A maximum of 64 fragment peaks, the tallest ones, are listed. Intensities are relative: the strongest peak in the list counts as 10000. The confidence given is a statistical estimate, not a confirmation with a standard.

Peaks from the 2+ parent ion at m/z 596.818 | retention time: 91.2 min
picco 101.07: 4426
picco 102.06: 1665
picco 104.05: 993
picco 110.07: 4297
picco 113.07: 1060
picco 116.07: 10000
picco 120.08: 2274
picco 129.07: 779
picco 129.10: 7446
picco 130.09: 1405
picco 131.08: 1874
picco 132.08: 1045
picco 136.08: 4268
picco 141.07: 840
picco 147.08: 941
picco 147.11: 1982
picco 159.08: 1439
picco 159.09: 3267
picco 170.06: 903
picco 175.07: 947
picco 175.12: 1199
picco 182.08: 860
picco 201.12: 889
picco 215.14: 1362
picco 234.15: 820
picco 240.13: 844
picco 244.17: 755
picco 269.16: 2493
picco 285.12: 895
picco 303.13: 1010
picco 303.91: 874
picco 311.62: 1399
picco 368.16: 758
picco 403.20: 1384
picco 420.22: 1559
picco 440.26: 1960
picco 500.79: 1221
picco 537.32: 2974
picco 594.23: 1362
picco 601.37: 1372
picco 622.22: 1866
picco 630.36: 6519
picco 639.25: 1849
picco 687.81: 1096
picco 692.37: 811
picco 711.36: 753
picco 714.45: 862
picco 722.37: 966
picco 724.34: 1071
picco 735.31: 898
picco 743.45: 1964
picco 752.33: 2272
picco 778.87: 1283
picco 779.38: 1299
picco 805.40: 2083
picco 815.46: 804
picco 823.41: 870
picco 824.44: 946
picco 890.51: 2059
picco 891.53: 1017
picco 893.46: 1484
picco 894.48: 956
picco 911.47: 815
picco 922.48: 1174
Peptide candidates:
1) SSQFLPLWSK - 0.90
Formula: C57H85N13O15
Theoretical neutral mass: 1191.6288 Da
Explained intensity: 35%
Protein match: Kelch-like ECH-associated protein 1 (Keap1, Q9Z2X8)
Position in protein: 13-22
Observed mass: 1191.621 Da
Order not fixed by the main ion series: P6-L7
Assignments: 129.10 is y1-18, 630.36 is y5, 101.07 is imm(Q), 159.09 is imm(W), 120.08 is imm(F), 890.51 is y7, 147.11 is y1, 743.45 is y6, 420.22 is y3, 130.09 is y1-17, 403.20 is y3-17, 500.79 is y8-18^2, 303.13 is b3, 175.07 is b2, 147.08 is a2, 285.12 is b3-18, 234.15 is y2

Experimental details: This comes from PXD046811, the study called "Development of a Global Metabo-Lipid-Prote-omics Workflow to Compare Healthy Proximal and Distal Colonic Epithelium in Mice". Sample source (organism): Mus musculus. Digestion: trypsin. The measurements used Q Exactive HF-X as the mass spectrometer and HCD for fragmentation.